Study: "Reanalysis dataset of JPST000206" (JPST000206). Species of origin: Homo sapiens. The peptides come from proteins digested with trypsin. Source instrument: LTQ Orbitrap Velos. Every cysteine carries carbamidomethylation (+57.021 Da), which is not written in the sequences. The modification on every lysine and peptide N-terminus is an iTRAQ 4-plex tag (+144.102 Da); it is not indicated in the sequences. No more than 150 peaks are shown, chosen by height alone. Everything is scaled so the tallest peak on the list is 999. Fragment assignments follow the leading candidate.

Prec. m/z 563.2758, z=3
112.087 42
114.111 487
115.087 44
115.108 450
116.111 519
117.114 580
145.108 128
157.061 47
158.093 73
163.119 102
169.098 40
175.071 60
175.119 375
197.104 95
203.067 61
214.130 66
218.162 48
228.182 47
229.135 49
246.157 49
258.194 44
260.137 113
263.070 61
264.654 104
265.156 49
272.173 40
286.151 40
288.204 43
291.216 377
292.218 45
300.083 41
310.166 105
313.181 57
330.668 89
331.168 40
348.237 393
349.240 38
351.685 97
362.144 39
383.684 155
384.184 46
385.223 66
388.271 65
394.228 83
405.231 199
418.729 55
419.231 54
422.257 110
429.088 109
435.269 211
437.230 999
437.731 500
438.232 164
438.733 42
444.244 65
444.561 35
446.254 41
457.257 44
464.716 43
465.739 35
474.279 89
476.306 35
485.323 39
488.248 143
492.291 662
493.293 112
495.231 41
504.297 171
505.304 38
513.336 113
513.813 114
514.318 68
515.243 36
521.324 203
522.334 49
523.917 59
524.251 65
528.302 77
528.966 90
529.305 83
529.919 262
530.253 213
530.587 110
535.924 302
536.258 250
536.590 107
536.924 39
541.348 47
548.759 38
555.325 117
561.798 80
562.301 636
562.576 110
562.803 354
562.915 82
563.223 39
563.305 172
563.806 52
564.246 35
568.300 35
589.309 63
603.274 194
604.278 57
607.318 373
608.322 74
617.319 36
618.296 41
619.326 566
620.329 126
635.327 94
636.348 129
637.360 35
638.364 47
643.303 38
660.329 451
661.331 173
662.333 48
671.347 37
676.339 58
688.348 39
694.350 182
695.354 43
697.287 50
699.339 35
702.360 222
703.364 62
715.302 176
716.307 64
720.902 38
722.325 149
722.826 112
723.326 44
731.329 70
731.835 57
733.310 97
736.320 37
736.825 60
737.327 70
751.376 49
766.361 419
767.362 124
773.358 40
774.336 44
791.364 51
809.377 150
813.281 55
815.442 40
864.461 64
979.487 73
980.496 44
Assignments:
y1+ +K 291.216
y2+ +G 348.237
y3+ +S 435.269
y4+ +G 492.291
y5+ +D 607.318
y6+ +S 694.350
y7+ +D 809.377
b1+ +I 258.194
b2+ +M[Oxidation] 405.231
b3+ +V 504.297
b4+ +D 619.326
b5+ +M[Oxidation] 766.361
y4-H2O+ 474.279
y5-H2O+ 589.309
y6-H2O+ 676.339
y7-H2O+ 791.364
b4-CH4SO+ 555.325
b5-CH4SO+ 702.360
b6-CH4SO+ 815.442
a3+ 476.306
int(M[Oxidation]VD) 362.144
intact tag 145.108
reporter ion 114.111
reporter ion 115.108
reporter ion 116.111
reporter ion 117.114
y1+ M+1 292.218
y2+ M+1 349.240
y4+ M+1 493.293
b3+ M+1 505.304
y5+ M+1 608.322
b4+ M+1 620.329
y6+ M+1 695.354
b5-CH4SO+ M+1 703.364
b5+ M+1 767.362
ID: IM[Oxidation]VDM[Oxidation]LDSDGSGK (99%)
Modified residues: oxidation on M2 and oxidation on M5
Calculated mass: 1686.8048 Da
Share of listed intensity explained: 38%
Cleavages seen: 12 of 12
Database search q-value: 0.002
Measured neutral mass: 1686.806 Da
Residues the ladder does not order: none